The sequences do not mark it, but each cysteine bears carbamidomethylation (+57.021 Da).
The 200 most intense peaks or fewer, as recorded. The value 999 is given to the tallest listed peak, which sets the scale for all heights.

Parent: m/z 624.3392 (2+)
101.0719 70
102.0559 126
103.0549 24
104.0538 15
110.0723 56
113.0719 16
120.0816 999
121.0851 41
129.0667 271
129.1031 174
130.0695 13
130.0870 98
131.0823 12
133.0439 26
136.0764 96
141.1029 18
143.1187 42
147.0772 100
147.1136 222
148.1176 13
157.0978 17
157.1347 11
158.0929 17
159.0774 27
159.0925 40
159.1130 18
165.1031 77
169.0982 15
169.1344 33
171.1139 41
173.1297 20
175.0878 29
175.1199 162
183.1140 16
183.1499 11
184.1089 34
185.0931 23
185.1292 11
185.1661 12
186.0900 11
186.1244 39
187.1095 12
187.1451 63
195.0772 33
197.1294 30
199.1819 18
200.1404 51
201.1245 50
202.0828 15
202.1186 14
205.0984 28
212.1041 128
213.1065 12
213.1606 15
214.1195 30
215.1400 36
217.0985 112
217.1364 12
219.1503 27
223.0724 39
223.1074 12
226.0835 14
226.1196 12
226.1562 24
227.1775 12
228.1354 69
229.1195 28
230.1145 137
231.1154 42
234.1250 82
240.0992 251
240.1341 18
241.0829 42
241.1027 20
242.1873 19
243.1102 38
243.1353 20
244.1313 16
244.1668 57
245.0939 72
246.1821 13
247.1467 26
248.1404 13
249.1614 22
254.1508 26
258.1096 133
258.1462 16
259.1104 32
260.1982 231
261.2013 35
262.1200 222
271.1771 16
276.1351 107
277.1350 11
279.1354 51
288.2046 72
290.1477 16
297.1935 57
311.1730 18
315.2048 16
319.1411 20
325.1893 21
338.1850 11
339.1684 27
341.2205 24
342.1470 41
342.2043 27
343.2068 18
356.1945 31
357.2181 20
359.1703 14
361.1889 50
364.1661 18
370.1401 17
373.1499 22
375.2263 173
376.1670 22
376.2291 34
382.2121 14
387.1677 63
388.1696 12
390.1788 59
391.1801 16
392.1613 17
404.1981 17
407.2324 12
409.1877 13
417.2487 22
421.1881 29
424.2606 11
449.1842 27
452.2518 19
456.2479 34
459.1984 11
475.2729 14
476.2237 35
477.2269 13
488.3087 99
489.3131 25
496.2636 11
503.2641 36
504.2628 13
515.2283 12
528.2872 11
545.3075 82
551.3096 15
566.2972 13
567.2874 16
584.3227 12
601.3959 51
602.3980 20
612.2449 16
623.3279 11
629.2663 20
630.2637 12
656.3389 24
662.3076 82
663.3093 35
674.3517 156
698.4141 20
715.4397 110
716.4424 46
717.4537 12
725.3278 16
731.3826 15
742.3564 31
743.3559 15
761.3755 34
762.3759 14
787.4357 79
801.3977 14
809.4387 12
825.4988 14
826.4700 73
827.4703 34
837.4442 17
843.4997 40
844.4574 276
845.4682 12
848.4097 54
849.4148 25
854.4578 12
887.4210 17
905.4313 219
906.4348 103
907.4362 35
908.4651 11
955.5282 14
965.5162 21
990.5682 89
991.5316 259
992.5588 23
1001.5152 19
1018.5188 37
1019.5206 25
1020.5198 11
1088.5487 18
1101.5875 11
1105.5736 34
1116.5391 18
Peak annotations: 147.1136: y1 | 260.1982: y2 | 375.2263: y3 | 488.3087: y4 | 601.3959: y5 | 715.4397: y6 | 843.4997: y7 | 990.5682: y8 | 258.1096: b2 | 129.1031: y1-H2O | 130.0870: y1-NH3 | 242.1873: y2-H2O | 357.2181: y3-H2O | 698.4141: y6-NH3 | 826.4700: y7-NH3 | 551.3096: y9-NH3(2+) | 240.0992: b2-H2O | 241.0829: b2-NH3 | 387.1677: b3-H2O | 515.2283: b4-H2O | 629.2663: b5-H2O | 742.3564: b6-H2O | 102.0559: a1 | 230.1145: a2 | 341.2205: NLI internal | 342.2043: LID internal | 356.1945: QNL internal | 390.1788: FQN internal | 404.1981: QFQ internal | 456.2479: NLID internal | 503.2641: FQNL internal | 101.0719: Q immonium | 120.0816: F immonium | 121.0851: F immonium+i | 148.1176: y1+i | 231.1154: a2+i | 241.1027: b2-H2O+i | 259.1104: b2+i | 261.2013: y2+i | 376.2291: y3+i | 388.1696: b3-H2O+i | 391.1801: FQN internal+i | 489.3131: y4+i | 504.2628: FQNL internal+i | 602.3980: y5+i | 630.2637: b5-H2O+i | 716.4424: y6+i | 743.3559: b6-H2O+i | 827.4703: y7-NH3+i
Ranking:
- EQFQNLIDLK 0.99
Mods: none
Error: +6.5 ppm
Intensity explained: 41%
Backbone bonds with an ion: 8 of 9
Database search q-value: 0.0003
Protein: Triglyceride lipase (CAALFM_CR02570CA, Q59LU6)
Species: Candida albicans
Order taken from the database: E1-Q2

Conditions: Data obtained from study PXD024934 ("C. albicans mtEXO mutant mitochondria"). This one is from Candida albicans. The sample: material: isolated mitochondria; extract: FASP trypsin digest. Digestion: trypsin. The spectra come from LTQ Orbitrap Elite, and fragmentation was by HCD.